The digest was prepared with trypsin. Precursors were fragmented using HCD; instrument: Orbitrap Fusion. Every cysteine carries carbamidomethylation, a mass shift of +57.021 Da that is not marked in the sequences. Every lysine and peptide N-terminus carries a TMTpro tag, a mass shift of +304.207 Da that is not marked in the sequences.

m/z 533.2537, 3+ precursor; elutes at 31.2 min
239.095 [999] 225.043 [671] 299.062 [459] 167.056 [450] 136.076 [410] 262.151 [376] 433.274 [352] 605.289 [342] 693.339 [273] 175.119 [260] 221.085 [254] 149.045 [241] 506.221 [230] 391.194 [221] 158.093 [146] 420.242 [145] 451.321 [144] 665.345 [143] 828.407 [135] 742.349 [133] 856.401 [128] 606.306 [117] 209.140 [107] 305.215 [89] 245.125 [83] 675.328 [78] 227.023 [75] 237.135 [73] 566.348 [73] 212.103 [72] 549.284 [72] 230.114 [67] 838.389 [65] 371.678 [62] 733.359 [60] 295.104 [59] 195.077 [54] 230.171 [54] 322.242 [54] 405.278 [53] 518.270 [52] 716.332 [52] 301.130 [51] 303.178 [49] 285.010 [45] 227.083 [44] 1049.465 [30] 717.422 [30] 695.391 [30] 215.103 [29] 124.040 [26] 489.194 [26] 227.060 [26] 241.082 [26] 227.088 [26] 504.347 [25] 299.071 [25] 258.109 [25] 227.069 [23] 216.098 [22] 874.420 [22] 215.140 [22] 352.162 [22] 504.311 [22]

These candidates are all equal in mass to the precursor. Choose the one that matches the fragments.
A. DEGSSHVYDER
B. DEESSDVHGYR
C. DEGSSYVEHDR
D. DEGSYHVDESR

Candidate D, DEGSYHVDESR.

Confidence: 99%
Peak labels: 175.119 = y1 | 262.151 = y2 | 391.194 = y3 | 506.221 = y4 | 605.289 = y5 | 742.349 = y6 | 371.678 = y6^2+ | 1049.465 = y9 | 420.242 = b1 | 549.284 = b2 | 606.306 = b3 | 693.339 = b4 | 856.401 = b5 | 158.093 = y1-NH3 | 245.125 = y2-NH3 | 489.194 = y4-NH3 | 675.328 = b4-H2O | 838.389 = b5-H2O | 665.345 = a4 | 828.407 = a5 | 352.162 = int. HVD | 136.076 = Imm-Y | 305.215 = tag ion